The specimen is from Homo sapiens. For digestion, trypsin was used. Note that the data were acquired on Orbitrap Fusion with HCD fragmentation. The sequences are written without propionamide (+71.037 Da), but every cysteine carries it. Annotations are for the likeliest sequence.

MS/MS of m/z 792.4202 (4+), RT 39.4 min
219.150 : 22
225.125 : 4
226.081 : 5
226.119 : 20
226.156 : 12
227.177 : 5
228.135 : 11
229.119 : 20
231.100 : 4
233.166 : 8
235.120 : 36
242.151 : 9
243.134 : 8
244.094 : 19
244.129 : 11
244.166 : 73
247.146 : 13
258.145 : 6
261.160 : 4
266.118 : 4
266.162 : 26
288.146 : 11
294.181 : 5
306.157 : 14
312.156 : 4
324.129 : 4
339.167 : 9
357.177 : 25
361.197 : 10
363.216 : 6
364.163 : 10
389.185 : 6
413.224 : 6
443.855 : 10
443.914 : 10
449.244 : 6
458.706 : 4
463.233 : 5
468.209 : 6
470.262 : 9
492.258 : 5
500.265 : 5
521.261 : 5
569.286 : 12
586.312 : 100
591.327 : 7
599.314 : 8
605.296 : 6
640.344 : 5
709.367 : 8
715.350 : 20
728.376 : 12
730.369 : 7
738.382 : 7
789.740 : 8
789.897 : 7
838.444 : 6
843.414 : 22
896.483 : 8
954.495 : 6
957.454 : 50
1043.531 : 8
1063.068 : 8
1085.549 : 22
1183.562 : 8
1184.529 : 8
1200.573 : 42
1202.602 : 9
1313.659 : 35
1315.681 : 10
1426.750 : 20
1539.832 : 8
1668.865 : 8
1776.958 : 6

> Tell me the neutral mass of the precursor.
3165.652 Da, calculated as (m/z − 1.00728) × 4.

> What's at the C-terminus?
It is arginine (R).

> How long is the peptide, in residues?
Length: 26 residues.

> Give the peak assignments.
361.197: y2 +WR; 586.312: y4 +PQ; 715.350: y5 +E; 843.414: y6 +Q; 957.454: y7 +N; 1085.549: y8 +K; 1200.573: y9 +D; 1313.659: y10 +L; 1426.750: y11 +L; 1539.832: y12 +L; 1668.865: y13 +E; 954.495: y23^3+; 306.157: b3 +APH; 896.483: b8; 1043.531: b9 +F; 500.265: b13^3+; 569.286: y4-NH3; 1183.562: y9-NH3; 288.146: b3-H2O; 219.150: int. VF-CO; 225.125: int. EL-H2O; 226.081: int. NE-H2O; 226.119: int. PQ; 226.156: int. KP; 227.177: int. LL; 228.135: int. LN; 229.119: int. EV; 235.120: int. PH; 243.134: int. EL; 244.094: int. NE; 244.129: int. DK; 247.146: int. VF; 266.162: int. HK; 339.167: int. ELN-H2O; 357.177: int. ELN; 363.216: int. PHK; 364.163: int. PHE; 463.233: int. PHEV; 470.262: int. LNEL; 492.258: int. KPHE; 709.367: int. PHEVFV

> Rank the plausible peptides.
- APHKPHEVFVELNELLLDKNQEPQWR	almost certain, 99%

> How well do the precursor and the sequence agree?
theoretical_mz=792.4163; error=+5.0 ppm.

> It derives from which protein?
Anion exchange protein 2 (SLC4A2, P04920), residues 316 to 341.

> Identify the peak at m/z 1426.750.
m/z 1426.750 represents y11, namely the last 11 residues (LLDKNQEPQWR), charge 1+.